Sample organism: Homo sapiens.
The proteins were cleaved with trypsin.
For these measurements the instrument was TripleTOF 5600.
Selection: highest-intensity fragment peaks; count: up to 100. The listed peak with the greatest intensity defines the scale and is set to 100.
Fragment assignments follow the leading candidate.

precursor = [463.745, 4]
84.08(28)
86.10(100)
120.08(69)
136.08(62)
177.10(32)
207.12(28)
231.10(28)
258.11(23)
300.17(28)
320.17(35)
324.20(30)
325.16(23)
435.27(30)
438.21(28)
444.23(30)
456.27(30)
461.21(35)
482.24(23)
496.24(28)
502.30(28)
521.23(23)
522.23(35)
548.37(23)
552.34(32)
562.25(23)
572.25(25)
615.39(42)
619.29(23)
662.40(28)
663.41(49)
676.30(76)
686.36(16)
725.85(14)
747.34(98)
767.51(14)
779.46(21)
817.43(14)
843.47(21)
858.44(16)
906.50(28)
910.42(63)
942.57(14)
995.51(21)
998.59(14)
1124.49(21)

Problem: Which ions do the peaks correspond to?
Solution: y4 522.23, y5 +P 619.29, y6 +G 676.30, y7 +A 747.34, y8 +Y 910.42, y10 +DV 1124.49, b4 502.30, b5 +L 615.39, b8 +LDV 942.57, y9-H2O^2 496.24, PLLLD internal 552.34, imm. L/I 86.10

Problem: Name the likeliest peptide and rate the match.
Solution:
1. KYPLLLDVYAGPC[Carbamidomethyl]SQK: 0.99

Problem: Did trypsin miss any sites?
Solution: The sequence shows 1: after K1.

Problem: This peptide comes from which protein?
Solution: Dipeptidyl peptidase 4 (DPP4, P27487), residues 539 to 554.

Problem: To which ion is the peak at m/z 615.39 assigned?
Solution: m/z: 615.39 | Ion: b5 | Description: the first 5 residues (KYPLL), charge 1+

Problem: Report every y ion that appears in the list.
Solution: y4, y5, y6, y7, y8 and y10.